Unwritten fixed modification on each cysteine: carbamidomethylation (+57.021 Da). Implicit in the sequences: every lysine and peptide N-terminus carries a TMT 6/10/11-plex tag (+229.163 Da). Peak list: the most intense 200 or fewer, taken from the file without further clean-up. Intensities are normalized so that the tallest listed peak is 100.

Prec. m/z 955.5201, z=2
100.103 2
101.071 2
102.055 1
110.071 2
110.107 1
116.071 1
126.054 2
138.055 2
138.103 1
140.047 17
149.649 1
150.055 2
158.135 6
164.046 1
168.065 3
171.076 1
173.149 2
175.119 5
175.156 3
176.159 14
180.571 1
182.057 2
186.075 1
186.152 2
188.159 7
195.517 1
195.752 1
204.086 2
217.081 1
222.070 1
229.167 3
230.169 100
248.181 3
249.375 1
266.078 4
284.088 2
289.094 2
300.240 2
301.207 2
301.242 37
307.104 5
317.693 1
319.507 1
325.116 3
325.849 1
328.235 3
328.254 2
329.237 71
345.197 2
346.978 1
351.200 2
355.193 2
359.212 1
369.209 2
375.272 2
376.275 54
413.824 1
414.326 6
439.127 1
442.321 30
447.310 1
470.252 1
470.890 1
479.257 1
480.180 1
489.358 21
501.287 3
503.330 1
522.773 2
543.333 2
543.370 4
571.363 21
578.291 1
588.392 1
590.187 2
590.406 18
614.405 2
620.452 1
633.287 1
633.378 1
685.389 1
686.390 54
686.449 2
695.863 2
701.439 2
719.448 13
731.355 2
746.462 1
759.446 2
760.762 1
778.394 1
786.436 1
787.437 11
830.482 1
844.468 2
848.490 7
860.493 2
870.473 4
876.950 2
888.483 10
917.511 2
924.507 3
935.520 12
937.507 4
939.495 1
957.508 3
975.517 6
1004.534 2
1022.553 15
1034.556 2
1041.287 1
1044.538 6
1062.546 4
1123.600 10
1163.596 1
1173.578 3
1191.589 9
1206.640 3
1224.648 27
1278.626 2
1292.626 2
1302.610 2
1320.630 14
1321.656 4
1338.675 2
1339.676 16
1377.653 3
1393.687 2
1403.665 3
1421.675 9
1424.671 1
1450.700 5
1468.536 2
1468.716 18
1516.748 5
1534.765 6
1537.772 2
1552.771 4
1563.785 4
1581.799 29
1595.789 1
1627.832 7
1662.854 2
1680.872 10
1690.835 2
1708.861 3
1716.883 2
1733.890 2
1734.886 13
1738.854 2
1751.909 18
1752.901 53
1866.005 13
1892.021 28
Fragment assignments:
376.275  y1 +K
489.358  y2 +L
590.406  y3 +T
719.448  y4 +E
848.490  y5 +E
935.520  y6 +S
1022.553  y7 +S
1123.600  y8 +T
1224.648  y9 +T
1339.676  y10 +D
1468.716  y11 +E
1581.799  y12 +I
329.237  b1 +V
442.321  b2 +I
571.363  b3 +E
686.390  b4 +D
787.437  b5 +T
888.483  b6 +T
975.517  b7 +S
1062.546  b8 +S
1191.589  b9 +E
1320.630  b10 +E
1421.675  b11 +T
1534.765  b12 +L
701.439  y4-H2O
830.482  y5-H2O
917.511  y6-H2O
1004.534  y7-H2O
1206.640  y9-H2O
1321.656  y10-H2O
1450.700  y11-H2O
1563.785  y12-H2O
870.473  b6-H2O
957.508  b7-H2O
1044.538  b8-H2O
1173.578  b9-H2O
1302.610  b10-H2O
1403.665  b11-H2O
1516.748  b12-H2O
301.242  a1
414.326  a2
543.370  a3
759.446  a5
860.493  a6
1034.556  a8
1163.596  a9
1393.687  a11
217.081  int. DT
102.055  imm(E)
230.169  whole tag
Call: VIEDTTSSEETLK
Assignment confidence: confident, 99%
Other contenders: n/a
Modified residues: only the fixed ones | Theoretical neutral mass: 1909.0297 Da | Mass error: -2.1 ppm | Source protein: ubiquitinyl hydrolase 1 (NEMVEDRAFT_v1g172156, A7SMM5) | Location: 2296-2308 | Species: Nematostella vectensis | Order taken from the database: none

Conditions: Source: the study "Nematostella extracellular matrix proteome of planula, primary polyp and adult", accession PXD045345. The sample was sourced from Nematostella vectensis. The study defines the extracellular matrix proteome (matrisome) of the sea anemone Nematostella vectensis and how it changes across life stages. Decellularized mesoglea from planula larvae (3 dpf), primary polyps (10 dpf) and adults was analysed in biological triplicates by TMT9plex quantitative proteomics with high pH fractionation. For digestion, trypsin was used. For these measurements the instrument was Q Exactive.